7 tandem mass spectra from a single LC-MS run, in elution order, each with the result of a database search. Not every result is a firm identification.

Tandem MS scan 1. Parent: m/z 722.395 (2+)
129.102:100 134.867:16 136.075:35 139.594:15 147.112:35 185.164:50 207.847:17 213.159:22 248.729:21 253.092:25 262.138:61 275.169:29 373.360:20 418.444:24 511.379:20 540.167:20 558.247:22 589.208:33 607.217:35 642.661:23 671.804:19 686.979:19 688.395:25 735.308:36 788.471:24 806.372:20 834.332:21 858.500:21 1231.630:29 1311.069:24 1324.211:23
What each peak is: 147.112 (y1), 275.169 (y3), 688.395 (y8), 858.500 (y10), 1231.630 (y14), 213.159 (b2), 129.102 (y1-H2O), 185.164 (a2)
ID: VISGDNAVSVGAVAGK - 0.85
Modifications: none | Chemical formula: C61H106N18O22 | Theoretical neutral mass: 1442.7729 Da | Share of listed intensity explained: 35% | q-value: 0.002

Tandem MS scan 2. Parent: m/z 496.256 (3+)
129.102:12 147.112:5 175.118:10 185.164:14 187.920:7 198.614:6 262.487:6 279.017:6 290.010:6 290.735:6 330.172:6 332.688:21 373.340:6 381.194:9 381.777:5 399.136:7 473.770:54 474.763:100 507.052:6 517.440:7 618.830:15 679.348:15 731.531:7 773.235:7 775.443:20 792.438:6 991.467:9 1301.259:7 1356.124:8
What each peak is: nothing assigned
ID: no confident match

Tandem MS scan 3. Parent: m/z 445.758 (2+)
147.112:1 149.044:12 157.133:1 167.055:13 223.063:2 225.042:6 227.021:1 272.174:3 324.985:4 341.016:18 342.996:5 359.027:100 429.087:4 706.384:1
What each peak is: 706.384 (y6), 157.133 (a2)
ID: IADFGLVR - 0.60

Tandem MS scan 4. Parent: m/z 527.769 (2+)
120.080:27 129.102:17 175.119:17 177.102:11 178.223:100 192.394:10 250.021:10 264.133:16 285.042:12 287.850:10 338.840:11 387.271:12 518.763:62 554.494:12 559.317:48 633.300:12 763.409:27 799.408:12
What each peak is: 175.119 (y1), 387.271 (y3), 559.317 (y5), 763.409 (y7), 264.133 (a2), 518.763 (parent-H2O 2+), 120.080 (imm(F))
ID: QYGFGDLVR - 0.85
Modifications: none | Chemical formula: C48H71N13O14 | Theoretical neutral mass: 1053.5243 Da | Share of listed intensity explained: 49% | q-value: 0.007

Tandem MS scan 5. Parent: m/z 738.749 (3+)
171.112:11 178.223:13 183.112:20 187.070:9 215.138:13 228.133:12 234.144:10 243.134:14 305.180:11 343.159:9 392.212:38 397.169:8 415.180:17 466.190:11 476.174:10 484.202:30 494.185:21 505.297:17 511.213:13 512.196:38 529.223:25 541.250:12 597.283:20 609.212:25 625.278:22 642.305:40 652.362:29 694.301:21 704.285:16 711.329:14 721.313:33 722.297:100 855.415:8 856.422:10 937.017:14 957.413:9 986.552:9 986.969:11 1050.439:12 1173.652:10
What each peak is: 1173.652 (y12), 937.017 (y19 2+), 986.552 (y20 2+), 243.134 (b2), 597.283 (b6-H2O), 215.138 (a2)
ID: LEVGDTLVITGPSGSGKTTLLR - 0.60

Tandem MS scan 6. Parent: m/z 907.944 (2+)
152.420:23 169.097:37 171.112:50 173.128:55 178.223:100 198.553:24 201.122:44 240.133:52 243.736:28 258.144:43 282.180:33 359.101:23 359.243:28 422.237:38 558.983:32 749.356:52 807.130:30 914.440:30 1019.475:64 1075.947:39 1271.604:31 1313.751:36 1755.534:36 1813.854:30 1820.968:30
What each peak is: nothing assigned
ID: no confident match

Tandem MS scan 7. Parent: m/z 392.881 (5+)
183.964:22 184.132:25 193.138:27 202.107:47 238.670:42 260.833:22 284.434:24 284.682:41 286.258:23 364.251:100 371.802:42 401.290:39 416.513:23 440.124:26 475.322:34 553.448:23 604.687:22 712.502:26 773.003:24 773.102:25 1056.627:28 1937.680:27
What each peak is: nothing assigned
ID: no peptide assigned

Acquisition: Organism: Mycolicibacterium smegmatis. FLAG pull-downs were used to find interaction partners of the essential transcription factor CarD and of ApeB in Mycobacterium smegmatis. Eluates from CarD-FLAG, ApeB-FLAG and untagged wild-type strains were analysed at exponential and stationary growth phase, one run each. Conditions of this sample: material: cells; genotype: wild type (untagged); time: stationary phase (24 h); medium: Middlebrook 7H9 with 0.2% glycerol and 0.05% Tween 80; extract: anti-FLAG immunoprecipitation eluate. Proteins were digested with trypsin. Which instrument and fragmentation? Orbitrap Fusion Lumos and HCD.